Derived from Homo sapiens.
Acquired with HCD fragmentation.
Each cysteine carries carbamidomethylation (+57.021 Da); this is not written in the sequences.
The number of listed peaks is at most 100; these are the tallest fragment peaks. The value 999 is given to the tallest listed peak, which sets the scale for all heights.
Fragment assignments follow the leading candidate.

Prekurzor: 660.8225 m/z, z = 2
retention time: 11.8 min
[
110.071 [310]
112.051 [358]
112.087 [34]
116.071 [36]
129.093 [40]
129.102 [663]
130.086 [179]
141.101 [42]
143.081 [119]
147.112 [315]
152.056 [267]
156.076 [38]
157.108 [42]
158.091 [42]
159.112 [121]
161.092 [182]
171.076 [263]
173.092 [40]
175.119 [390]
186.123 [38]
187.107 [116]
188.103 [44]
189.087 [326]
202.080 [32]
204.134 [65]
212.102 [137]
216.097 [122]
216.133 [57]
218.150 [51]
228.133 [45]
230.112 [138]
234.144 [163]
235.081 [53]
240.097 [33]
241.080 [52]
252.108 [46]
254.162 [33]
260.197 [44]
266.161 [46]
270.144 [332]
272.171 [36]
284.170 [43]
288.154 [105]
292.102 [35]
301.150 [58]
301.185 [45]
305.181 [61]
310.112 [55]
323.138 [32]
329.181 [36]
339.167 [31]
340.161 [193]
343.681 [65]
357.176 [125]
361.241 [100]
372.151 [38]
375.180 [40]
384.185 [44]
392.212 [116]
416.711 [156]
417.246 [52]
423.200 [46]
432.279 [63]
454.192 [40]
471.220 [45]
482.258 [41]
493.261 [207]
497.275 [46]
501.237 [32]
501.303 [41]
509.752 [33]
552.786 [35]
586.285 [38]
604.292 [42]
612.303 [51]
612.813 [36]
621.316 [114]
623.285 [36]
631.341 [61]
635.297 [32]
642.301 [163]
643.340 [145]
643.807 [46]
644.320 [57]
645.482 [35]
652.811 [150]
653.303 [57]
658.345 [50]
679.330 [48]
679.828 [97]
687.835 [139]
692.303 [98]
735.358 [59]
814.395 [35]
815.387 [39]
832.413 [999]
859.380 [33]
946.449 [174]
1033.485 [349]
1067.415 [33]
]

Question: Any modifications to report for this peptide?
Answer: Negative.

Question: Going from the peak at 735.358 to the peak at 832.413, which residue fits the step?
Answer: The distance between the peaks is 97.055, which fits the residue mass of proline (P), 97.053.

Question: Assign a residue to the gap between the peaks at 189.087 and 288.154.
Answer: The step is 99.067; valine (V) has residue mass 99.068 and matches it.

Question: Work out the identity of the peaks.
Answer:
mz,ion
147.112,y1
234.144,y2
305.181,y3
392.212,y4
493.261,y5
621.316,y6
735.358,y7
832.413,y8
416.711,y8 2+
946.449,y9
1033.485,y10
189.087,b2
288.154,b3
375.180,b4
586.285,b6
129.102,y1-H2O
130.086,y1-NH3
216.133,y2-H2O
604.292,y6-NH3
814.395,y8-H2O
815.387,y8-NH3
171.076,b2-H2O
270.144,b3-H2O
357.176,b4-H2O
471.220,b5-H2O
161.092,a2
159.112,SV-CO internal
187.107,SV internal
202.080,SN internal
212.102,NP internal
230.112,QT internal
301.150,VSN internal
340.161,PNQ internal

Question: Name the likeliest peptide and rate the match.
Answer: TSVSNPNQTSASK (prob. 0.99)

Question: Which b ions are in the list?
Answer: b2, b3, b4 and b6.

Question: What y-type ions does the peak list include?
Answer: y1, y2, y3, y4, y5, y6, y7, y8, y9 and y10.

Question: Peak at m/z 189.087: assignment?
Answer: m/z 189.087 is identified as b2, representing the first 2 residues (TS), charge 1+.